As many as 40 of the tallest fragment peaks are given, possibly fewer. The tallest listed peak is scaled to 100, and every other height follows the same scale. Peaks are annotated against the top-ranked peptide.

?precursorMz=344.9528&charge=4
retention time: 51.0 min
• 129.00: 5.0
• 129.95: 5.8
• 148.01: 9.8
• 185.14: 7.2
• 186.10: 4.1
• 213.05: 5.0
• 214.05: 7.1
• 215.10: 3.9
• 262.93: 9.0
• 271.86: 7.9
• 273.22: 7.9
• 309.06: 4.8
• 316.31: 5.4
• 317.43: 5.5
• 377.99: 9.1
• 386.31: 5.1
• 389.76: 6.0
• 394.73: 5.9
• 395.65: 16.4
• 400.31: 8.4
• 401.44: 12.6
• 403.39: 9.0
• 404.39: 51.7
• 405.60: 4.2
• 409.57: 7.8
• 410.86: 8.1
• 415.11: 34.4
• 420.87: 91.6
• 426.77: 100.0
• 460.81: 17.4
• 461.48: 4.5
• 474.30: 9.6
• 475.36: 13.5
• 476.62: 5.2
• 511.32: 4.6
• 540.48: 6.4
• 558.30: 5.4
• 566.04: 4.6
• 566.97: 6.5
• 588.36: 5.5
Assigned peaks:
  148.01 y1
  404.39 y6^2
  460.81 y7^2
  511.32 y8^2
  426.77 y10^3
  410.86 b10^3
Peptide matches:
- VKQTLDRKFLE, probability 0.98
Formula: C62H105N17O18
Intensity explained: 35%
Bond coverage: 5 of 10
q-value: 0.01
Protein: Probable glutamine--tRNA ligase (qrs1, Q9Y7Y8)
Protein's organism: Schizosaccharomyces pombe
Residues whose order the peaks leave open: K2-Q3, D6-L10

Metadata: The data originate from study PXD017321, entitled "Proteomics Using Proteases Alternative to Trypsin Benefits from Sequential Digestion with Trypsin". Material from Schizosaccharomyces pombe OY26 was analysed. Cells lysed in RIPA with protease inhibitors, short in-gel run on 4-12% Bis-Tris gel, reduction/alkylation, in-gel digestion (AspN or GluC, 16 h), C18 StageTip desalting; nanoLC C18 110 min gradient, Orbitrap Elite, top-20 CID in ion trap. Sample conditions: strain: oy26; material: whole cell lysate; extract: in-gel digest with GluC. Protease: Glu-C. MS instrument: LTQ Orbitrap Elite | fragmentation: CID. Fragment tolerance: 0.5 m/z.